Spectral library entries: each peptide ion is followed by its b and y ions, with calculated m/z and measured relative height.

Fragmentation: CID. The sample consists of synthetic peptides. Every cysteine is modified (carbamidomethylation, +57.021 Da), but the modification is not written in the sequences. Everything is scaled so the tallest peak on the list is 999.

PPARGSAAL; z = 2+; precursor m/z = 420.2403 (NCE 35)
132.102, int 90 <y1>;
195.113, int 20 <b2>;
203.139, int 80 <y2>;
274.176, int 20 <y3>;
283.656, int 60 <b6^2>;
287.669, int 20 <y6^2>;
319.174, int 110 <b7^2>;
354.693, int 699 <b8^2>;
371.714, int 839 <y8^2>;
566.305, int 30 <b6>;
574.331, int 20 <y6>;
637.342, int 150 <b7>;
645.368, int 150 <y7>;
708.379, int 350 <b8>;
742.421, int 999 <y8>

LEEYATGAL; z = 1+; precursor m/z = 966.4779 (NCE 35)
361.208, int 20 <y4>;
372.177, int 30 <b3>;
432.245, int 50 <y5>;
535.240, int 20 <b4>;
595.309, int 60 <y6>;
606.277, int 120 <b5>;
707.325, int 140 <b6>;
724.351, int 50 <y7>;
764.346, int 150 <b7>;
835.383, int 999 <b8>

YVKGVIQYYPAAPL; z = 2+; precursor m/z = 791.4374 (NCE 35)
229.155, int 140 <y2>;
300.192, int 50 <y3>;
468.282, int 360 <y5>;
547.324, int 60 <b5>;
606.327, int 20 <b10^2>;
631.345, int 190 <y6>;
641.845, int 20 <b11^2>;
660.408, int 170 <b6>;
677.364, int 170 <b12^2>;
709.906, int 20 <y13^2>;
725.890, int 60 <b13^2>;
922.467, int 100 <y8>;
951.530, int 200 <b8>;
1035.551, int 50 <y9>;
1114.593, int 579 <b9>;
1191.641, int 50 <y11>;
1211.646, int 20 <b10>;
1282.683, int 100 <b11>;
1319.736, int 20 <y12>;
1353.720, int 999 <b12>

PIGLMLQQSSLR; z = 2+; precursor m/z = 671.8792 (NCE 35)
211.144, int 80 <b2>;
268.166, int 220 <b3>;
288.203, int 50 <y2>;
375.235, int 130 <y3>;
381.250, int 240 <b4>;
416.238, int 10 <y7^2>;
462.267, int 320 <y4>;
481.758, int 20 <y8^2>;
512.290, int 250 <b5>;
538.300, int 30 <y9^2>;
566.811, int 30 <y10^2>;
590.326, int 360 <y5>;
623.353, int 90 <y11^2>;
625.374, int 290 <b6>;
718.384, int 639 <y6>;
753.433, int 150 <b7>;
831.468, int 849 <y7>;
881.491, int 130 <b8>;
962.509, int 949 <y8>;
968.523, int 80 <b9>;
1055.555, int 30 <b10>;
1075.593, int 110 <y9>;
1132.614, int 999 <y10>;
1168.639, int 50 <b11>;
1245.698, int 40 <y11>

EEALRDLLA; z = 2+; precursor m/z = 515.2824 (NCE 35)
203.139, int 160 <y2>;
259.092, int 50 <b2>;
300.161, int 30 <b5^2>;
330.130, int 999 <b3>;
386.240, int 30 <y7^2>;
414.217, int 60 <b7^2>;
431.250, int 20 <y4>;
443.214, int 20 <b4>;
470.759, int 639 <b8^2>;
587.351, int 120 <y5>;
599.315, int 30 <b5>;
700.435, int 40 <y6>;
714.342, int 20 <b6>;
771.472, int 90 <y7>;
827.426, int 170 <b7>;
940.510, int 20 <b8>

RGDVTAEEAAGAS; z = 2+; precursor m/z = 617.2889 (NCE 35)
234.108, int 10 <y3>;
305.146, int 20 <y4>;
376.183, int 20 <y5>;
465.220, int 10 <b9^2>;
500.738, int 90 <b10^2>;
505.225, int 50 <y6>;
529.273, int 519 <b5>;
564.768, int 999 <b12^2>;
600.310, int 50 <b6>;
634.268, int 10 <y7>;
729.353, int 20 <b7>;
858.395, int 30 <b8>;
929.432, int 50 <b9>;
1000.469, int 110 <b10>;
1057.491, int 30 <b11>

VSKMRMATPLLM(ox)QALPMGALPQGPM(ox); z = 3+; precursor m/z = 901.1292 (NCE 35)
263.106, int 30 <y2>;
320.127, int 60 <y3>;
545.239, int 330 <y5>;
558.307, int 30 <b10^2>;
614.849, int 50 <b11^2>;
658.323, int 70 <y6>;
688.367, int 60 <b12^2>;
729.360, int 10 <y7>;
733.385, int 20 <b6>;
752.396, int 80 <b13^2>;
786.381, int 30 <y8>;
787.914, int 150 <b14^2>;
804.422, int 40 <b7>;
844.456, int 490 <b15^2>;
892.983, int 10 <b16^2>;
905.470, int 10 <b8>;
917.422, int 10 <y9>;
958.503, int 40 <b17^2>;
987.014, int 40 <b18^2>;
1014.475, int 290 <y10>;
1022.532, int 110 <b19^2>;
1079.074, int 999 <b20^2>;
1115.606, int 10 <b10>;
1127.559, int 60 <y11>;
1128.572, int 40 <y21^2>;
1191.630, int 410 <b22^2>;
1194.092, int 20 <y22^2>;
1198.596, int 30 <y12>;
1220.141, int 400 <b23^2>;
1228.690, int 30 <b11>;
1326.654, int 30 <y13>;
1473.690, int 20 <y14>

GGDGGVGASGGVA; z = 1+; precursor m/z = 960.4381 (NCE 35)
461.235, int 14 <y6>;
500.210, int 28 <b7>;
518.257, int 139 <y7>;
571.247, int 83 <b8>;
617.325, int 55 <y8>;
658.279, int 97 <b9>;
674.347, int 28 <y9>;
715.301, int 55 <b10>;
731.368, int 83 <y10>;
772.322, int 111 <b11>;
846.395, int 28 <y11>;
871.390, int 999 <b12>

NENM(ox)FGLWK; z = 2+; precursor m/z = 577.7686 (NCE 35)
244.093, int 230 <b2>;
333.192, int 410 <y2>;
358.136, int 40 <b3>;
399.204, int 10 <y6^2>;
446.276, int 90 <y3>;
456.226, int 80 <y7^2>;
503.298, int 320 <y4>;
505.171, int 170 <b4>;
520.747, int 180 <y8^2>;
650.366, int 320 <y5>;
652.240, int 70 <b5>;
709.261, int 30 <b6>;
797.401, int 180 <y6>;
822.345, int 160 <b7>;
911.444, int 999 <y7>;
1008.424, int 110 <b8>;
1040.487, int 20 <y8>

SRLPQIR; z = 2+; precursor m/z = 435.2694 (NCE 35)
175.119, int 380 <y1>;
244.140, int 320 <b2>;
257.161, int 50 <y4^2>;
288.203, int 90 <y2>;
291.672, int 60 <b5^2>;
313.703, int 40 <y5^2>;
348.214, int 60 <b6^2>;
357.224, int 270 <b3>;
391.753, int 120 <y6^2>;
416.262, int 50 <y3>;
454.277, int 20 <b4>;
513.314, int 999 <y4>;
582.336, int 460 <b5>;
626.398, int 779 <y5>;
695.420, int 430 <b6>